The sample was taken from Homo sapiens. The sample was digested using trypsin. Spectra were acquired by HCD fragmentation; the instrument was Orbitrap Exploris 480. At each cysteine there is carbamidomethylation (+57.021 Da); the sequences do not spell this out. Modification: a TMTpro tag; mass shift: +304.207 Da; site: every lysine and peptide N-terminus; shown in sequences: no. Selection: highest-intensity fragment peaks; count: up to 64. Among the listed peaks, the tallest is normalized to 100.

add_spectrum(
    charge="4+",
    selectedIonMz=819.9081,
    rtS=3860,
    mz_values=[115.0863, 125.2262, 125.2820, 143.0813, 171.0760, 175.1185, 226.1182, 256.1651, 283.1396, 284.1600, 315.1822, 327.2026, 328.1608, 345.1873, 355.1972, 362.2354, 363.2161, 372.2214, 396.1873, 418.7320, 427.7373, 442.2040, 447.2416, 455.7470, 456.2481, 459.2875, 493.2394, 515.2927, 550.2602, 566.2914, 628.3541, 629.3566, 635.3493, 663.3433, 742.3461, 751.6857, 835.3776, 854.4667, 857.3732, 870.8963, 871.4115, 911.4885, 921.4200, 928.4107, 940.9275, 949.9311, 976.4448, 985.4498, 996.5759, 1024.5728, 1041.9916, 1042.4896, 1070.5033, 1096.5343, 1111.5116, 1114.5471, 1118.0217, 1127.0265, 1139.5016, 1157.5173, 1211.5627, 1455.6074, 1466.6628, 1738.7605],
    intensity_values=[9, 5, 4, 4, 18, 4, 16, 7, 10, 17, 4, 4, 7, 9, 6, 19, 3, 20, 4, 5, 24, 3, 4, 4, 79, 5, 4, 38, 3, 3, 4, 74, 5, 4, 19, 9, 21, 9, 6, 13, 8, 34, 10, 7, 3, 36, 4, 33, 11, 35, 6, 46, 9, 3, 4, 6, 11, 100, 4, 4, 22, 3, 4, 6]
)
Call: GPP(+15.99)GPQGLP(+15.99)GLAGTAGEP(+15.99)GRDGNPGSDGLP(+15.99)GR 75%
Ion assignments: int. P(+15.99)G-CO = 143.08 | int. P(+15.99)G = 171.08 | y1 = 175.12 | int. PQ = 226.12 | int. GPQ = 283.14 | int. GLP(+15.99) = 284.16 | y3-NH3 = 328.16 | y3 = 345.19 | int. P(+15.99)GLA = 355.20 | b1 = 362.24 | int. P(+15.99)GPQ = 396.19 | int. P(+15.99)GRD = 442.20 | b2 = 459.29 | y10²⁺ = 493.24 | y5 = 515.29 | int. PP(+15.99)GPQG = 550.26 | int. P(+15.99)GPQGL = 566.29 | b4 = 629.36 | y15²⁺ = 742.35 | y24³⁺ = 751.69 | y17²⁺ = 835.38 | b6 = 854.47 | y18²⁺ = 870.90 | b7 = 911.49 | y19²⁺ = 921.42 | y20-H2O²⁺ = 940.93 | y20²⁺ = 949.93 | y21-H2O²⁺ = 976.44 | y21²⁺ = 985.45 | a8 = 996.58 | b8 = 1024.57 | y22²⁺ = 1041.99 | y11 = 1042.49 | y23²⁺ = 1070.50 | y24-H2O²⁺ = 1118.02 | y24²⁺ = 1127.03 | y12-H2O = 1139.50 | y12 = 1157.52 | y15-NH3 = 1466.66